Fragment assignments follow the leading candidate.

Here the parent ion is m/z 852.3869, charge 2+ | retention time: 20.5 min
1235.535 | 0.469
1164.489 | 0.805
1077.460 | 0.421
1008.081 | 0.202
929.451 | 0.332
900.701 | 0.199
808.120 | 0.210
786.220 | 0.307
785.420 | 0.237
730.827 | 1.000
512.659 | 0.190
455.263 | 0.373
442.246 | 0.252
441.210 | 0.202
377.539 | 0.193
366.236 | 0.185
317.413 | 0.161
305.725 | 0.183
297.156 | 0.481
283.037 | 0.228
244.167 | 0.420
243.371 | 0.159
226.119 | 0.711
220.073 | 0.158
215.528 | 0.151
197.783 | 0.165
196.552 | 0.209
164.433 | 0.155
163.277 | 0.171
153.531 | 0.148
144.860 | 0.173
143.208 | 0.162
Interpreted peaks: 244.167 y2 | 455.263 y4 | 1077.460 y11 | 1164.489 y12 | 1235.535 y13 | 730.827 y15^2 | 226.119 b3-18 | 297.156 PQA internal | 441.210 PQASG internal
Sequences that fit:
#1 SGVPQASGSSSSGC(+57.02)PNPK: 0.90
PTMs: carbamidomethylation on C14; Elemental formula: C67H110N22O28S; Theoretical neutral mass: 1702.7581 Da; Error: +0.7 ppm; Matched intensity: 52%; Backbone bonds with an ion: 6 of 17; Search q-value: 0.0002; Protein match: [tau protein] kinase (GSK3A, A0A671TLC0); Residues: 39-56; Order not fixed by the main ion series: S1-V3, P4-Q5, G8-C14, P15-N16, P17-K18

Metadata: Sampled organism(s): Sparus aurata. Sample details: material: liver; trial: hypoxia; time: 48 h. Digestion was done with trypsin. Instrument: Q Exactive.